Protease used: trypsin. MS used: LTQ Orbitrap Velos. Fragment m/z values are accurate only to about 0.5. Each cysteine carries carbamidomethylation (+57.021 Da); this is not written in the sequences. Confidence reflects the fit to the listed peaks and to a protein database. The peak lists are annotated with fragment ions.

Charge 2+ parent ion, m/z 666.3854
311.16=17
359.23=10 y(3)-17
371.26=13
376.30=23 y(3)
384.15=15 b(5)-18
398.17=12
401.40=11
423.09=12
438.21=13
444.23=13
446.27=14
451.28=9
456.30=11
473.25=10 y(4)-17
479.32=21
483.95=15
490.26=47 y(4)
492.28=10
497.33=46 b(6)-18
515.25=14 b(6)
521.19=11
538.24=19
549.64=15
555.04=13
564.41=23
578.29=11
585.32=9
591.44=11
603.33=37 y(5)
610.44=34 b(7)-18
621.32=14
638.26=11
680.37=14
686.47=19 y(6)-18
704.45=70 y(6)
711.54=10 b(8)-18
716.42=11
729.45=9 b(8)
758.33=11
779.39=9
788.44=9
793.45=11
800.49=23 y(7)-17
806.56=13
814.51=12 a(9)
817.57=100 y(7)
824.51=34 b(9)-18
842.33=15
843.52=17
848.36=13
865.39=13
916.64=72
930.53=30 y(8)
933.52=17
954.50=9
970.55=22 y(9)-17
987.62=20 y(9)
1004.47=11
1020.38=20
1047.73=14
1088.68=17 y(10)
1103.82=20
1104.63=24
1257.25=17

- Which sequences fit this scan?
  AATTGILTLNTQK
Confidence in the match: 99%